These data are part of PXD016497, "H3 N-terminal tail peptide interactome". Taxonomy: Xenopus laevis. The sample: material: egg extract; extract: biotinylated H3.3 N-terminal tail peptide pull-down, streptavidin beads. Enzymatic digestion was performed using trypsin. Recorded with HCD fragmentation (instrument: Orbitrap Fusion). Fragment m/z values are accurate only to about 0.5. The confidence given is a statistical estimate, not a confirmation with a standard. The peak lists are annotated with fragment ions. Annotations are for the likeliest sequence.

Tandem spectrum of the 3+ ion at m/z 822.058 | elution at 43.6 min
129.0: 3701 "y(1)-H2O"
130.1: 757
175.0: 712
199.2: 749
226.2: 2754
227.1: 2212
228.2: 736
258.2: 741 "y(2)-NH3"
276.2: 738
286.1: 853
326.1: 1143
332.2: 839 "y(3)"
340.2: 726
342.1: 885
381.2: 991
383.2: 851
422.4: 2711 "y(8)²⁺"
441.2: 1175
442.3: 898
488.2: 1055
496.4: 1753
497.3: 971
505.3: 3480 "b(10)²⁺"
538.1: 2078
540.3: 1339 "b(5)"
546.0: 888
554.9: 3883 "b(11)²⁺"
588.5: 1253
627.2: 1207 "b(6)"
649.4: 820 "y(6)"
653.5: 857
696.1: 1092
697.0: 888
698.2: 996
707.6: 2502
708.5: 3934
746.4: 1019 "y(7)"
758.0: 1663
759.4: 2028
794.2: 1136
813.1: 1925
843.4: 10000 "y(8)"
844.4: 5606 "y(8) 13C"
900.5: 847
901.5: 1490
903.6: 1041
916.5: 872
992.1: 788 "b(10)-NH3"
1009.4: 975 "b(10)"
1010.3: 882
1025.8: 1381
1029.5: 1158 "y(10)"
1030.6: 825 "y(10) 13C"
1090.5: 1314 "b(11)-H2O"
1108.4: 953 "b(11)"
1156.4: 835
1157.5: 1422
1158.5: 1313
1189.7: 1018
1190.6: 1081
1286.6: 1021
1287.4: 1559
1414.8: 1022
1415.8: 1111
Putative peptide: SAHDESPGNNVVDISVPPTTDGQK
Assignment confidence: fairly confident, 90%
Lower-ranked matches: none in contention
Modified residues: none
Intensity explained: 42%
Backbone bonds with an ion: 9 of 23
Observed mass: 2463.152 Da
Order not fixed by the main ion series: S1-E5, P7-N10, V12-I14, S15-V16, T19-D21, G22-K24